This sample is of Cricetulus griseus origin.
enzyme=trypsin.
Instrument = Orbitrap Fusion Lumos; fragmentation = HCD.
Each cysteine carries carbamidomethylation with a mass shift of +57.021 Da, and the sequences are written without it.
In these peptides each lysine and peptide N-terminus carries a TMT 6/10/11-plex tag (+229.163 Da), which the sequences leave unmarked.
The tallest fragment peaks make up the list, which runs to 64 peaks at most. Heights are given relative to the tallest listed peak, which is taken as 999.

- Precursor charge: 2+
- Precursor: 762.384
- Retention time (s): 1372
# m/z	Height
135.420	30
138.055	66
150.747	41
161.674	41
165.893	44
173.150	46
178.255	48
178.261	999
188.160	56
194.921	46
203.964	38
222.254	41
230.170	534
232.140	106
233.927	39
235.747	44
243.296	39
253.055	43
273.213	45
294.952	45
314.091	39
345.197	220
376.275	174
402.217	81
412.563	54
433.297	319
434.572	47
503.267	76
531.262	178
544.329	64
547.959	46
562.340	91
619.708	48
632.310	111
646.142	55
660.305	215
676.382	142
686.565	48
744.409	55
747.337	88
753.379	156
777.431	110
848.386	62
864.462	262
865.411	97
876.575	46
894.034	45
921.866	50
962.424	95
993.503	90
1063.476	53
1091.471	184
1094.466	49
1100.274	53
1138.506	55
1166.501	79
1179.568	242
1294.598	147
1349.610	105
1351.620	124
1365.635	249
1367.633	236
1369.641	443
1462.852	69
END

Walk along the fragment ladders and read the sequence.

The precursor ion at m/z 762.384 carries charge 2+, so its neutral mass is 1522.753 Da.

y ladder (C-terminus first), start = water + proton (19.018):
y1 376.275: +357.257 = K(+229.16)
y2 433.297: +57.022 = G
y3 562.340: +129.043 = E
y4 676.382: +114.042 = N
y5 777.431: +101.049 = T
y6 864.462: +87.031 = S
y7 993.503: +129.041 = E
y ion 1179.568: +186.065 = maybe W, or A + D, or E + G; order not shown
Intact peptide (MH+) less the final y ion: 344.19 = D with the terminal +229.16

Starting from a proton (1.007), the b series reads from the N-terminus:
b1 345.197: +344.190 = D with the terminal +229.16
b2 402.217: +57.020 = G
b3 531.262: +129.045 = E
b4 660.305: +129.043 = E
b5 747.337: +87.032 = S
b6 848.386: +101.049 = T
b7 962.424: +114.038 = N
b8 1091.471: +129.047 = E
The whole peptide (MH+ - H2O) lies 414.28 above the last b ion, matching maybe G + K(+229.16); order not shown

The matched peptide is DGEESTNEGK, calculated mass 1522.752 Da.

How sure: 0.99
What each peak is: 230.170 -> cleaved tag | 345.197 -> b1 | 376.275 -> y1 | 402.217 -> b2 | 433.297 -> y2 | 503.267 -> a3 | 531.262 -> b3 | 544.329 -> y3-H2O | 562.340 -> y3 | 632.310 -> a4 | 660.305 -> b4 | 676.382 -> y4 | 747.337 -> b5 | 753.379 -> prec-H2O++ | 777.431 -> y5 | 848.386 -> b6 | 864.462 -> y6 | 962.424 -> b7 | 993.503 -> y7 | 1063.476 -> a8 | 1091.471 -> b8 | 1179.568 -> y9